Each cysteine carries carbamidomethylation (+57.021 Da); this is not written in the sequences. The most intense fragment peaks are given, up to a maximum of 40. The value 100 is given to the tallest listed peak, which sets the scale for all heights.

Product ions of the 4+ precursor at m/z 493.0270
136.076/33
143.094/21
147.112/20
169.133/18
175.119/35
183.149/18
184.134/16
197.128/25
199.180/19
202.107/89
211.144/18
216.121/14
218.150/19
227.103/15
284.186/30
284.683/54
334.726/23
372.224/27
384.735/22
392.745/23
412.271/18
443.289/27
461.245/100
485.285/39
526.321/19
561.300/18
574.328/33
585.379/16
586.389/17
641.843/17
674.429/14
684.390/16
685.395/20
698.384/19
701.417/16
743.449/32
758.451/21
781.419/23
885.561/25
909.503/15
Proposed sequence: RPGEIVEKPEFILGGATR
Estimated probability: 90%
Formula: C88H145N25O26
Calculated monoisotopic mass: 1968.0793 Da
Precursor mass error: -0.2 ppm
Matched intensity: 23%
Cleavages seen: 6 of 17
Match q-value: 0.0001
Organism: Mus musculus
Measured neutral mass: 1968.079 Da
Identified fragments: 461.245: y5 | 175.119: y1 | 574.328: y6 | 781.419: b7 | 698.384: b12^2 | 641.843: b11^2 | 909.503: b8

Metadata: Taxon: Mus musculus. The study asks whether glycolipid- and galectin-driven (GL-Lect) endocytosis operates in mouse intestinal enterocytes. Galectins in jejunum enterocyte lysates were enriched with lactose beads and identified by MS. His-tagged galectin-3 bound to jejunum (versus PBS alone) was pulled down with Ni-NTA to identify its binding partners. Enzyme used for proteolysis: trypsin. Precursors were fragmented using HCD.